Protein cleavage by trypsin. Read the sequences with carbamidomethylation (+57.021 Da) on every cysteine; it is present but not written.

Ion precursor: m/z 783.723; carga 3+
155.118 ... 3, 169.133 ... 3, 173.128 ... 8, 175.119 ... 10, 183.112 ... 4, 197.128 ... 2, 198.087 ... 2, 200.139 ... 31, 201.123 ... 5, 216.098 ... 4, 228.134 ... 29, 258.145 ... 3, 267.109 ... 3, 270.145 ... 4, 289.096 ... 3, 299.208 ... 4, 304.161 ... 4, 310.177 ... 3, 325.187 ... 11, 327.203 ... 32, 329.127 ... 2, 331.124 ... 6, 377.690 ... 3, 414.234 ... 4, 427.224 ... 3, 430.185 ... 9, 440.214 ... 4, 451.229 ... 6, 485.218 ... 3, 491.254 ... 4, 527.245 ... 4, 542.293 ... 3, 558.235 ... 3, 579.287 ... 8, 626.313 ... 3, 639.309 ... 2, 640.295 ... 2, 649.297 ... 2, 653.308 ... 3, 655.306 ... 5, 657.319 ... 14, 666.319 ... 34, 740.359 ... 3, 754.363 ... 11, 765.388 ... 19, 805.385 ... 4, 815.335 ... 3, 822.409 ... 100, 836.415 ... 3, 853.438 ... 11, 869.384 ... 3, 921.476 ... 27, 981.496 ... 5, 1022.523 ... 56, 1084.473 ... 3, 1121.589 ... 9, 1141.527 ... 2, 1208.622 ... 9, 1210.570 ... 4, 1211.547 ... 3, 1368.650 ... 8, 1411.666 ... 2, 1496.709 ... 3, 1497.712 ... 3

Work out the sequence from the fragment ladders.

Precursor: m/z 783.723; charge: 3+; neutral mass: 2348.147 Da.

y-ion series, C-terminus onward, starting at 19.018 (water plus a proton):
y1 175.119: +156.101 = R
y2 304.161: +129.042 = E
y3 451.229: +147.068 = F
y4 579.287: +128.058 = Q
y5 666.319: +87.032 = S
y6 765.388: +99.069 = V
y7 822.409: +57.021 = G
y8 921.476: +99.067 = V
y9 1022.523: +101.047 = T
y10 1121.589: +99.066 = V
y11 1208.622: +87.033 = S
y12 1368.650: +160.028 = C(+57.02)
y13 1496.709: +128.059 = Q
Delta (MH+ - last y): 852.45 = a stretch that the mass alone does not identify

b series, read from the N-terminus, beginning at a proton (1.007):
b2 228.134: +227.127 = a gap, perhaps A + R, or L/I + N, or Q + V
b3 327.203: +99.069 = V
b4 414.234: +87.031 = S
b5 542.293: +128.059 = Q
b6 657.319: +115.026 = D
b8 853.438: +196.119 = a gap, perhaps P + V
b9 981.496: +128.058 = Q
b10 1141.527: +160.031 = C(+57.02)

Together the steps give (227.127 Da)VSQD(196.119 Da)QCSVTVGVSQFER, with each open stretch written as its mass.

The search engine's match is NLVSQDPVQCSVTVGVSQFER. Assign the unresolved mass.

227.127 Da is NL, whose residues add up to 227.127.
196.119 Da is PV, whose residues add up to 196.121.
The whole peptide comes to 2348.143 Da, against 2348.147 measured.

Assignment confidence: 99%
Fragment matches:
- y7, 822.409
- y9, 1022.523
- y5, 666.319
- b3, 327.203
- a2, 200.139
- b2, 228.134
- y8, 921.476
- y6, 765.388
- b6, 657.319
- b8, 853.438
- internal PVQ, 325.187
- y1, 175.119
- y10, 1121.589
- y11, 1208.622
- y12, 1368.650
- y4, 579.287
- internal VT-28, 173.128
- internal SQD, 331.124
- y3, 451.229
- b9, 981.496
- internal VT, 201.123
- internal SQ, 216.098
- internal VT-18, 183.112
- internal QDPV, 440.214
- y7-17, 805.385
- a3, 299.208
- b4, 414.234
- y2, 304.161
- internal PVQC, 485.218
- internal PV-28, 169.133
- b8-17, 836.415
- internal QC, 289.096
- y13 isotope, 1497.712
- y13, 1496.709
- b5, 542.293
- internal TVG, 258.145
- b3-17, 310.177
- b6-17, 640.295
- internal PV, 197.128
- b6-18, 639.309
- y5-17, 649.297
- b10, 1141.527
- internal SQ-18, 198.087